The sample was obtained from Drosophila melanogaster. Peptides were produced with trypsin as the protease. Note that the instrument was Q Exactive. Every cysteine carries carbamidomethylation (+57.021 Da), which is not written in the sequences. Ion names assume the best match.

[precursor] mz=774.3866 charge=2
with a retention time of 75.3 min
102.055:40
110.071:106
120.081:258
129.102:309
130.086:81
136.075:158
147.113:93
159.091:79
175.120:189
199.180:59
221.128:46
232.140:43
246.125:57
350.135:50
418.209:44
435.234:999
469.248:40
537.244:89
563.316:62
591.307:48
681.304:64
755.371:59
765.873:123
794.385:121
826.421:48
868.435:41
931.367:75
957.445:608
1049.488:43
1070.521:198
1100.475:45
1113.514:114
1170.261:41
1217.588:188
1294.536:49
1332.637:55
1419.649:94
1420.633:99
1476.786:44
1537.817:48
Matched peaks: y1 at 175.12; y3 at 435.23; y5 at 681.30; y6 at 794.39; y7 at 957.45; y8 at 1070.52; y9 at 1217.59; y10 at 1332.64; y11 at 1419.65; b5 at 591.31; b9 at 1113.51; y3-NH3 at 418.21; a5 at 563.32; p-NH3^2 at 765.87; internal SDF at 350.14; Imm-F at 120.08; Imm-Y at 136.08
Peptide: KSDFIYLMDPYR (prob. 0.90)
Elemental formula: C72H106N16O20S | Explained intensity: 67% | Backbone bonds with an ion: 9 of 11 | Measured neutral mass: 1546.759 Da